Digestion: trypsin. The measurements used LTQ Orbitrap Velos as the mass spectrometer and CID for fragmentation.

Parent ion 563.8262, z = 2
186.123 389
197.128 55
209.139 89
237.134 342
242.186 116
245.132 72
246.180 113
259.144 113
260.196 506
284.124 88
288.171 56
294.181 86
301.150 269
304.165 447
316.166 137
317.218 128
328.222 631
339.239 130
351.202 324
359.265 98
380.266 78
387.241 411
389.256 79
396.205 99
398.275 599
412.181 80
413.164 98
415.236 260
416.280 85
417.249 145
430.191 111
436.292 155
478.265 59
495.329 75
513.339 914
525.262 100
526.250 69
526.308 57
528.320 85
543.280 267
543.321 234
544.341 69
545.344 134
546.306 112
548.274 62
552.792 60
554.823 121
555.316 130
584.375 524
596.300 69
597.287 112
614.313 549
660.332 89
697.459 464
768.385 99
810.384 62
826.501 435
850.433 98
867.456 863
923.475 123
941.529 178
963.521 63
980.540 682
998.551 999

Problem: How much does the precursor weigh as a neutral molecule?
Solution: 1125.638 Da, i.e. (m/z − 1.00728) × 2.

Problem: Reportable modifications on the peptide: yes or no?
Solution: No modification to report.

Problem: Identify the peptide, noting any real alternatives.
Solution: KGDELAPGVLK
Match probability: 99%

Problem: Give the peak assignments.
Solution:
m/z 260.20: y2
m/z 359.27: y3
m/z 513.34: y5
m/z 584.38: y6
m/z 697.46: y7
m/z 826.50: y8
m/z 941.53: y9
m/z 998.55: y10
m/z 186.12: b2
m/z 301.15: b3
m/z 430.19: b4
m/z 543.28: b5
m/z 614.31: b6
m/z 768.39: b8
m/z 867.46: b9
m/z 980.54: b10
m/z 242.19: y2-H2O
m/z 398.28: y4-H2O
m/z 284.12: b3-NH3
m/z 412.18: b4-H2O
m/z 413.16: b4-NH3
m/z 525.26: b5-H2O
m/z 526.25: b5-NH3
m/z 596.30: b6-H2O
m/z 597.29: b6-NH3
m/z 850.43: b9-NH3
m/z 963.52: b10-NH3
m/z 554.82: p-H2O²⁺
m/z 555.32: p-NH3²⁺

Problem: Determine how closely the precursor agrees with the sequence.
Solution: The error is -1.4 ppm, given a calculated m/z of 563.8270.

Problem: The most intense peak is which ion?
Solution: Ion y10 is the peak at m/z 998.551: the last 10 residues (GDELAPGVLK), charge 1+.

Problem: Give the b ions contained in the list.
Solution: b2, b3, b4, b5, b6, b8, b9 and b10.

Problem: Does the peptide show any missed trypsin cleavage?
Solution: The number of missed sites is 1: after K1.